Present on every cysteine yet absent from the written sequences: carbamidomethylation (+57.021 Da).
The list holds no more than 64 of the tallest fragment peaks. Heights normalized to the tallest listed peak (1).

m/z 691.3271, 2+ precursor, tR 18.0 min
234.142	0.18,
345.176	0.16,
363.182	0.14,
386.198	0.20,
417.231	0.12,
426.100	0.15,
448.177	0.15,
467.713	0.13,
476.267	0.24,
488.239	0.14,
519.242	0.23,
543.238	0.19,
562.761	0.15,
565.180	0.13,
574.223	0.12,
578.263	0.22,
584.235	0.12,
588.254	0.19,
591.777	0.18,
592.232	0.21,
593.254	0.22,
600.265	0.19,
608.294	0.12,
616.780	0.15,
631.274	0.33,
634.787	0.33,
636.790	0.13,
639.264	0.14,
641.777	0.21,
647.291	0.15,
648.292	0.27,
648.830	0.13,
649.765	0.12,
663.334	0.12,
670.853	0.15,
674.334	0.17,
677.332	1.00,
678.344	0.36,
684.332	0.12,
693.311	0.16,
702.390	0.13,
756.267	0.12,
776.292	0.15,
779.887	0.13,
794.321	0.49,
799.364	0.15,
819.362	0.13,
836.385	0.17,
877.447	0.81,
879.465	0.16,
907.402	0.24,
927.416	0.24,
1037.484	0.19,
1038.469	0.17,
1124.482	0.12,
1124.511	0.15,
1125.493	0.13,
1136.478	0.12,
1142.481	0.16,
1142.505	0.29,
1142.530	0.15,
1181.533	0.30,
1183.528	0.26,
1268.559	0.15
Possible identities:
  LSGSCSLNSLESK: 99%
Mods: only the fixed ones; Precursor mass error: -11.5 ppm; Explained intensity: 36%; Backbone bonds with an ion: 11 of 12; Order not shown by the fragments: S12-K13
Peak annotations:
234.142 y2 +SK
363.182 y3 +E
476.267 y4 +L
677.332 y6 +NS
877.447 y8 +SL
1037.484 y9 +C
519.242 y9++
1124.511 y10 +S
562.761 y10++
1181.533 y11 +G
1268.559 y12 +S
634.787 y12++
345.176 b4
592.232 b6 +CS
819.362 b8 +LN
574.223 b6-H2O
448.177 int. SCSL
Probably co-isolated: GSTDNLM[+15.9949]DDIER, charge 2, m/z 691.29; its peaks: b6 588.254, y5 647.291, y6 794.321, y7 907.402, y9 1136.478

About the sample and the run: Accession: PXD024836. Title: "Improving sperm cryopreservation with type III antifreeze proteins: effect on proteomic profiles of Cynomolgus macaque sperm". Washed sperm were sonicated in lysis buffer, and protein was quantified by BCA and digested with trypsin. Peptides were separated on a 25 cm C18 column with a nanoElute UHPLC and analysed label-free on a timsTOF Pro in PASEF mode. The digestion used trypsin. Instrument: timsTOF Pro.